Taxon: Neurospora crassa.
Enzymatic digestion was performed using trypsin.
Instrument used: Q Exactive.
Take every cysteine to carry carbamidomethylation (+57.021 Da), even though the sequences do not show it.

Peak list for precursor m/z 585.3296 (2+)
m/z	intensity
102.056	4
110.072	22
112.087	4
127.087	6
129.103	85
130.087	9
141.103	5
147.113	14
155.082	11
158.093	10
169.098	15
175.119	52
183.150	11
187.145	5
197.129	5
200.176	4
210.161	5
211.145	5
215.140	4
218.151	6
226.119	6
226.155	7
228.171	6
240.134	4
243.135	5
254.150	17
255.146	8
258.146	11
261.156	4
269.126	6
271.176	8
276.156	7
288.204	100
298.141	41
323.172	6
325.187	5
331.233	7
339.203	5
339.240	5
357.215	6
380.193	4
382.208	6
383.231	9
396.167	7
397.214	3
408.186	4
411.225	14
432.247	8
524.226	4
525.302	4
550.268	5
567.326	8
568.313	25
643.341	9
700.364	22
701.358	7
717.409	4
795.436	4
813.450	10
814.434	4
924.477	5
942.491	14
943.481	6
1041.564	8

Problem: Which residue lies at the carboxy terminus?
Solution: K = lysine.

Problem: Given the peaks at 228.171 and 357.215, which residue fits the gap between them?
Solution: The match is glutamate (E): gap 129.044, residue mass 129.043.

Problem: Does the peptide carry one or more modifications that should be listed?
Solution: No, nothing to report.

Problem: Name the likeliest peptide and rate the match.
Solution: KVELGPNGVEK
Est. probability: 99%

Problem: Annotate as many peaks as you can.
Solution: imm(E) 102.056; y1-H2O 129.103; y1-NH3 130.087; y1 147.113; a2 200.176; b2-H2O 210.161; b2-NH3 211.145; b2 228.171; y2-H2O 258.146; internal GPN 269.126; y2 276.156; b3-H2O 339.203; b3 357.215; internal LGPN 382.208; y4 432.247; y6 643.341; y7 700.364; b8 795.436; y8 813.450; y9-H2O 924.477; y9 942.491; y10 1041.564